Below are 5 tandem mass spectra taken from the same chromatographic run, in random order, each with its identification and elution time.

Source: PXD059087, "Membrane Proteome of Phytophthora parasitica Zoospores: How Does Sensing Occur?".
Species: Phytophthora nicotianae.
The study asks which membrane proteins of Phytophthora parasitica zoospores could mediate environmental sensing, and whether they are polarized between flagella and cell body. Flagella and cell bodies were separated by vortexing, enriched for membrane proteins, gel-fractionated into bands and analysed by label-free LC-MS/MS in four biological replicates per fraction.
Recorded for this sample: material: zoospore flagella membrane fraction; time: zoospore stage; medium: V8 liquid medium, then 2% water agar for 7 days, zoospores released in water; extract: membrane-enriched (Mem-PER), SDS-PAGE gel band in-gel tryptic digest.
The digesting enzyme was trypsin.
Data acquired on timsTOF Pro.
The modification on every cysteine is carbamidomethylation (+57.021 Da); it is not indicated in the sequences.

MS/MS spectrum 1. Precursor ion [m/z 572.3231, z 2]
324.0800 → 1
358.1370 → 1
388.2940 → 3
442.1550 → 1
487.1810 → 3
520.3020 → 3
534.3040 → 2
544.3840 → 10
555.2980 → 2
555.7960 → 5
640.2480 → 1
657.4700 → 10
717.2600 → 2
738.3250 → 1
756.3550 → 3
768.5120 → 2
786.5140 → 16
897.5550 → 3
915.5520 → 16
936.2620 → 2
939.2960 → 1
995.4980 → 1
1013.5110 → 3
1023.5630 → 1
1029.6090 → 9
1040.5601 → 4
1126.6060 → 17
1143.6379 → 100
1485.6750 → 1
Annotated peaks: 388.2940 y3 +LKK, 544.3840 y5 +GV, 657.4700 y6 +I, 786.5140 y7 +E, 915.5520 y8 +E, 1029.6090 y9 +N, 358.1370 b3 +NNE, 487.1810 b4 +E, 756.3550 b7 +IGV, 897.5550 y8-18, 1143.6379 parent
Call: NNEEIGVLKK
Estimated confidence: confident, 99%
Not ruled out: none in contention
Eluted at 10.0 min

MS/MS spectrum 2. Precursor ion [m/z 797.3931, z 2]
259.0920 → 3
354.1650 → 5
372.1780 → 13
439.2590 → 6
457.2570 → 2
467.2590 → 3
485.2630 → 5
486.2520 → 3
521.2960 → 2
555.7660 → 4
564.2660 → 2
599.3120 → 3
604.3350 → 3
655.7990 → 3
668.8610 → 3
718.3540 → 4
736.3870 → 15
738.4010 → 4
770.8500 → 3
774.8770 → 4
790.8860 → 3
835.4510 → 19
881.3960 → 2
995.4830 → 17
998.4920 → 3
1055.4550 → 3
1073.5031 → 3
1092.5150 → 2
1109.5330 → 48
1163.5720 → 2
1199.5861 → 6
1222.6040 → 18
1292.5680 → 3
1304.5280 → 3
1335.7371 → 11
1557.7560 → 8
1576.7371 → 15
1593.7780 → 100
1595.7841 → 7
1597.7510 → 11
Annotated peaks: 521.2960 y5, 736.3870 y7 +NT, 835.4510 y8 +V, 995.4830 y9 +C, 1109.5330 y10 +N, 1222.6040 y11 +I, 259.0920 b2 +EE, 372.1780 b3 +L, 485.2630 b4 +I, 599.3120 b5 +N, 1073.5031 b9, 604.3350 y6-18, 1092.5150 y10-17, 354.1650 b3-18, 467.2590 b4-18, 1593.7780 parent
Call: EELINCVNTSLSSK
Estimated confidence: confident, 99%
Not ruled out: none in contention
Eluted at 25.6 min

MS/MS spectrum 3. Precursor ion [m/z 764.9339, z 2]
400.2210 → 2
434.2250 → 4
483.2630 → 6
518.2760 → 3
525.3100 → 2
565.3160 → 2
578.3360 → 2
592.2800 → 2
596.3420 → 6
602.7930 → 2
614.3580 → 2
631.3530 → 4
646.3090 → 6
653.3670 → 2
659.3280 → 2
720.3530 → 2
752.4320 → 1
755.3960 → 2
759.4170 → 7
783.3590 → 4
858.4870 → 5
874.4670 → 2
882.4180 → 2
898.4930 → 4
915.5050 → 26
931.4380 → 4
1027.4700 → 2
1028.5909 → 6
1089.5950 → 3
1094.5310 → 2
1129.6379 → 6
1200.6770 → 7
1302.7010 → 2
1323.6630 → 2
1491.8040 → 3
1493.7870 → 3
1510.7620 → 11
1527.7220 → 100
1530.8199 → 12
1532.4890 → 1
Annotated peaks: 518.2760 y5, 631.3530 y6 +L, 759.4170 y7 +Q, 858.4870 y8 +V, 915.5050 y9 +G, 1028.5909 y10 +I, 1129.6379 y11 +T, 565.3160 y11^2, 1200.6770 y12 +A, 400.2210 b5, 614.3580 b7 +TI, 898.4930 b10 +GVQ, 483.2630 b6-18, 596.3420 b7-18, 653.3670 b8-18, 752.4320 b9-18
Call: AASVATIGVQLNTGAR
Estimated confidence: confident, 99%
Not ruled out: none in contention
Eluted at 27.1 min

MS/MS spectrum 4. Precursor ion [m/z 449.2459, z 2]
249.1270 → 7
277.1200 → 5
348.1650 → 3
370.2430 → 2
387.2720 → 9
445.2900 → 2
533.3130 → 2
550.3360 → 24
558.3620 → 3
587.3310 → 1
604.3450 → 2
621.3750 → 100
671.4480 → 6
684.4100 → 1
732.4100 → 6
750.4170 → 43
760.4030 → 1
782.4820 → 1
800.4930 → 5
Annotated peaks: 387.2720 y3 +LVR, 550.3360 y4 +Y, 621.3750 y5 +A, 750.4170 y6 +E, 277.1200 b2 +FE, 370.2430 y3-17, 533.3130 y4-17, 604.3450 y5-17, 732.4100 y6-18, 249.1270 a2
Call: FEAYLVR
Estimated confidence: confident, 99%
Not ruled out: none in contention
Eluted at 21.9 min

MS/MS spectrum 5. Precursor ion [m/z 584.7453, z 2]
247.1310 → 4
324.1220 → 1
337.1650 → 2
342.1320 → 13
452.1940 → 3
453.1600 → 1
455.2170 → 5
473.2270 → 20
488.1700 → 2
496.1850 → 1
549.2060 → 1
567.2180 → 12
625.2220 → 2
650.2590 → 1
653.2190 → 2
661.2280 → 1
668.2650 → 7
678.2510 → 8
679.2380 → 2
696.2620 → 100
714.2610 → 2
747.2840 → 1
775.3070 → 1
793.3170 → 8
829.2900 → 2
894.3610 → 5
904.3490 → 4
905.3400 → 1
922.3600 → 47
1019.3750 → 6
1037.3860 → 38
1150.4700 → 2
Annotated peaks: 247.1310 y2 +DL, 473.2270 y4 +PE, 337.1650 b3 +AHQ, 452.1940 b4 +D, 567.2180 b5 +D, 696.2620 b6 +E, 793.3170 b7 +P, 922.3600 b8 +E, 1037.3860 b9 +D, 455.2170 y4-18, 549.2060 b5-18, 678.2510 b6-18, 679.2380 b6-17, 775.3070 b7-18, 904.3490 b8-18, 905.3400 b8-17, 1019.3750 b9-18, 668.2650 a6, 894.3610 a8, 324.1220 internal DEP-18, 342.1320 internal DEP, 496.1850 internal HQDD
Call: AHQDDEPEDL
Estimated confidence: confident, 99%
Not ruled out: none in contention
Eluted at 11.8 min